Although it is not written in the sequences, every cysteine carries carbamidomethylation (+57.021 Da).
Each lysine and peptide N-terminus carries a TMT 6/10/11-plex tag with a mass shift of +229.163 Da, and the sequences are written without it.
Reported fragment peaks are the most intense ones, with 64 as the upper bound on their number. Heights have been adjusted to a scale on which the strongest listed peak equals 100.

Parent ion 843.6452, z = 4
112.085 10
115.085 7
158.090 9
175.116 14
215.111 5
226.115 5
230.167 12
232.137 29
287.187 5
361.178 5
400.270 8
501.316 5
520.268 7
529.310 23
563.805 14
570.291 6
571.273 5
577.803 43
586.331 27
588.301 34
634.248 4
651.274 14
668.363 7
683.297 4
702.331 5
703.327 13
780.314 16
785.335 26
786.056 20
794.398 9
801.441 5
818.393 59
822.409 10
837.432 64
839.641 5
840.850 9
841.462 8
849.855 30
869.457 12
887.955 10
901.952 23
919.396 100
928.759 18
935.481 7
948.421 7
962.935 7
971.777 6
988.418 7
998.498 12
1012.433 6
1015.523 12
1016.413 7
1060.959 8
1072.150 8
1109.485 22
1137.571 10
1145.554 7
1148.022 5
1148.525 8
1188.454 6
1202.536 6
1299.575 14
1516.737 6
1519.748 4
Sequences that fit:
1. GLEGPWERPPPLDEPQRDGN(-17.03)SEDQVEGR (80%)
2. GLEGPWERPPPLDEPQ(-17.03)RDGNSEDQVEGR (5%)
The site of the modification is ambiguous.
Protein: Protein phosphatase 1 regulatory subunit 1B (Ppp1r1b, Q60829)
Interpreted peaks (first sequence): 112.085 -> Imm-R-NH3; 158.090 -> y1-NH3+; 175.116 -> y1+; 215.111 -> y2-NH3+; 226.115 -> internal PQ; 230.167 -> whole tag; 232.137 -> y2+; 287.187 -> b1+; 361.178 -> y3+; 400.270 -> b2+; 501.316 -> a3+; 520.268 -> internal PPPLD; 529.310 -> b3+; 570.291 -> y5-H2O+; 571.273 -> y5-NH3+; 577.803 -> b8++; 586.331 -> b4+; 588.301 -> y5+; 651.274 -> internal PQRDGN(-17.03); 703.327 -> y6+; 785.335 -> y14++; 786.056 -> b19+++; 818.393 -> b20+++; 837.432 -> b13++; 840.850 -> y15-H2O++; 841.462 -> a6+; 849.855 -> y15++; 869.457 -> b6+; 901.952 -> b14++; 919.396 -> y8+; 928.759 -> b23+++; 948.421 -> y25+++; 998.498 -> b7+; 1012.433 -> y18++; 1016.413 -> y9+; 1060.959 -> y19++; 1109.485 -> y20++; 1137.571 -> b8-NH3+; 1188.454 -> y11+

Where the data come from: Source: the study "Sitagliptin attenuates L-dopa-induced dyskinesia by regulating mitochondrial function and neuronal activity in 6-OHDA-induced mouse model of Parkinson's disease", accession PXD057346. Organism of origin: Mus musculus. The sample: run type: fraction series; material: striatum; mixed conditions: vehicle + L-dopa and sitagliptin + L-dopa; fraction: fraction 01. Digest: trypsin. Peptides were fragmented with HCD and the spectra were recorded on Orbitrap Exploris 240.